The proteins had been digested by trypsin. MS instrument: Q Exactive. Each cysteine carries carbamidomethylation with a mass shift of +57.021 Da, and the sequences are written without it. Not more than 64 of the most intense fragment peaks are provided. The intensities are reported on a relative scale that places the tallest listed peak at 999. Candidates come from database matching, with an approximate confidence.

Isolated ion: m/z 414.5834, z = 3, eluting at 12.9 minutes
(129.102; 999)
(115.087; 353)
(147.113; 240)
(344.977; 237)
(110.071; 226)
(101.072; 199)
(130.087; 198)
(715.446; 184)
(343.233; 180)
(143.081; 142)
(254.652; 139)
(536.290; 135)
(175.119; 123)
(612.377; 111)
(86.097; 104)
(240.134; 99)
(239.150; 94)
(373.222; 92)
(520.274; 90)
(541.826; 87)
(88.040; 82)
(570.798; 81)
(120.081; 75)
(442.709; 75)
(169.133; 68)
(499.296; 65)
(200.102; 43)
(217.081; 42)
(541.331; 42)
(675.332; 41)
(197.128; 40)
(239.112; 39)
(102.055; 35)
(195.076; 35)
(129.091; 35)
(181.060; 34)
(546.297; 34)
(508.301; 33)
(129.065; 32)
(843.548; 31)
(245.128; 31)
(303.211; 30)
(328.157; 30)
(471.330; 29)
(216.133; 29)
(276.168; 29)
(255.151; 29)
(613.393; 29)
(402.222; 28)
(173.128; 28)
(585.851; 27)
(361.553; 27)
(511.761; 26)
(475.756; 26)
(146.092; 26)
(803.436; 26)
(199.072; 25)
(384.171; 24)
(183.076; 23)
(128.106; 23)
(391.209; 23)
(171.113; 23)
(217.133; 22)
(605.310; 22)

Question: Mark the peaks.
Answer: 101.072: imm. Q; 115.087: a2; 120.081: imm. F; 129.102: y1-H2O; 130.087: y1-NH3; 143.081: b2; 147.113: y1; 343.233: y3; 373.222: int(KPF); 471.330: y4; 541.826: y9-NH3 2+; 585.851: y10 2+; 715.446: y6; 843.548: y7

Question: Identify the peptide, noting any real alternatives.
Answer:
  AAQQKPFKPVK (prob. 99%)

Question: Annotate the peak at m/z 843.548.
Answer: At m/z 843.548 the ion is y7, which denotes the last 7 residues (KPFKPVK), charge 1+.

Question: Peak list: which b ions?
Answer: b2.

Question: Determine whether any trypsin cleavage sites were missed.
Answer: It has none.